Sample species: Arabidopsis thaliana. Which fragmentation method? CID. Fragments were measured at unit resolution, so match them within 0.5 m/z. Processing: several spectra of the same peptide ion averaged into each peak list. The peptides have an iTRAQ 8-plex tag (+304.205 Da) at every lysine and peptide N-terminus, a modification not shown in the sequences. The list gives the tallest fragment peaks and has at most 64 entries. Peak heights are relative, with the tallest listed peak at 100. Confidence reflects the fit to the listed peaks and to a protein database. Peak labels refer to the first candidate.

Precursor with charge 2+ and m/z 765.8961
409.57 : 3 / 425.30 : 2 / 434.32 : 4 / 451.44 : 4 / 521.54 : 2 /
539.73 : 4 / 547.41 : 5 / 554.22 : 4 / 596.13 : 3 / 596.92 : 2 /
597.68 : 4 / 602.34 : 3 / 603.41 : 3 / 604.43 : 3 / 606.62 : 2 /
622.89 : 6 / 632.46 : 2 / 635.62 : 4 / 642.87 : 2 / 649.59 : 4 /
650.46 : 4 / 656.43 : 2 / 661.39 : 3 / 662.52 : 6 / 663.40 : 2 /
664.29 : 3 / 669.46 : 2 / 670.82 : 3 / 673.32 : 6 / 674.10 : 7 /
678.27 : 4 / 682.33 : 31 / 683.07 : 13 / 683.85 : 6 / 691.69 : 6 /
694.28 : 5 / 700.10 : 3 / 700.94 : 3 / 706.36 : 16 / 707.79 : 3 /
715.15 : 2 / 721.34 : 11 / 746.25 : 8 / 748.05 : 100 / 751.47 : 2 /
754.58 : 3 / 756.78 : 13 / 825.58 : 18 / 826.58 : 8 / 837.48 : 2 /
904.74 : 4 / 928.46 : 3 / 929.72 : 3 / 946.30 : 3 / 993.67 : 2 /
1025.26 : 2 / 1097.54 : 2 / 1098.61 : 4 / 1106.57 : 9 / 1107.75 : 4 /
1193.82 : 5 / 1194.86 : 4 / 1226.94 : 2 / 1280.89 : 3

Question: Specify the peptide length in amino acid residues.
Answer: Residues: 11.

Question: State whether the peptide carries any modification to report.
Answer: None to report.

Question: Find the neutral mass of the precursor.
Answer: Result 1529.778 Da; calc: (m/z − 1.00728) × 2.

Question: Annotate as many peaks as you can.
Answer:
425.30	y4
706.36	y7
837.48	y8
1097.54	y10
434.32	b1
547.41	b2
825.58	b4
993.67	b6
1106.57	b7
1193.82	b8
1280.89	b9
756.78	precursor-H2O^2
826.58	b4 iso1
1107.75	b7 iso1
1194.86	b8 iso1

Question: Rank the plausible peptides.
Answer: EIFMPALSSTM
Probability correct: 0.99

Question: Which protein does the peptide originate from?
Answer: Dihydrolipoyllysine-residue acetyltransferase component 4 of pyruvate dehydrogenase complex, chloroplastic (LTA2, Q9SQI8), residues 57 to 67; the same sequence is also encoded elsewhere (other genes: 1).

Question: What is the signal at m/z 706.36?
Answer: You are looking at y7 at m/z 706.36, which corresponds to the last 7 residues (PALSSTM), charge 1+.

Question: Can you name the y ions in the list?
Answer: y4, y7, y8 and y10.